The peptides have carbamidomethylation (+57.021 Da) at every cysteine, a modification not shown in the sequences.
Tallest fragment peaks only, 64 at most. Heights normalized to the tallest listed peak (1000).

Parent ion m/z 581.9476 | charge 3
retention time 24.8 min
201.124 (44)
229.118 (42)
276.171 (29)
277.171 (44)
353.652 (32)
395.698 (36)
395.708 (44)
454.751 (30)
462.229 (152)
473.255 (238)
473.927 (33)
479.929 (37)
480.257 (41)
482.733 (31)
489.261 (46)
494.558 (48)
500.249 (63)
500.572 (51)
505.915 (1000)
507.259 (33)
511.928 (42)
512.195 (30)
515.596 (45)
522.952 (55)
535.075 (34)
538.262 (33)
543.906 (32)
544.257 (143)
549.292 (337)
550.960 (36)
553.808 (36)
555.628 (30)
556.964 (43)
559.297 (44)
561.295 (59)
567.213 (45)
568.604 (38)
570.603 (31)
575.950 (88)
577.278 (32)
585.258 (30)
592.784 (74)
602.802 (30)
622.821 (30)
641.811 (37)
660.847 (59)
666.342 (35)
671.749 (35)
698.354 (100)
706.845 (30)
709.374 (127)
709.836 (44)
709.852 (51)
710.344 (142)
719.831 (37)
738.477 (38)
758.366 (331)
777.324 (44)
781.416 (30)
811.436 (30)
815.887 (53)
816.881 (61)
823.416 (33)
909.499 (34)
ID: LDPSQKS[+79.9663]PLHVGETR
Probability: 99%
Calculated monoisotopic mass: 1742.8353 Da
Explained intensity: 57%
Backbone bonds with an ion: 9 of 14
From protein: Transcription intermediary factor 1-alpha (TRIM24, O15164)
Explained peaks: {"505.92": "y_13(3+)", "549.29": "precursor-98(3+)", "758.37": "y_13(2+)", "462.23": "y_4", "544.26": "y_14(3+)", "709.37": "y_13-98(2+)", "698.35": "y_6", "575.95": "precursor-18(3+)", "561.30": "y_5", "660.85": "y_12-98(2+)", "815.89": "y_14(2+)", "489.26": "y_9-98(2+)", "201.12": "a_2", "709.84": "y_12(2+)", "229.12": "b_2", "641.81": "b_11(2+)", "454.75": "y_8(2+)", "811.44": "y_7", "276.17": "y_2"}

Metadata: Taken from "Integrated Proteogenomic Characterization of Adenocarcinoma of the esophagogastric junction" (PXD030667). Organism: Homo sapiens. The digestion used trypsin. Acquisition instrument: autoflex.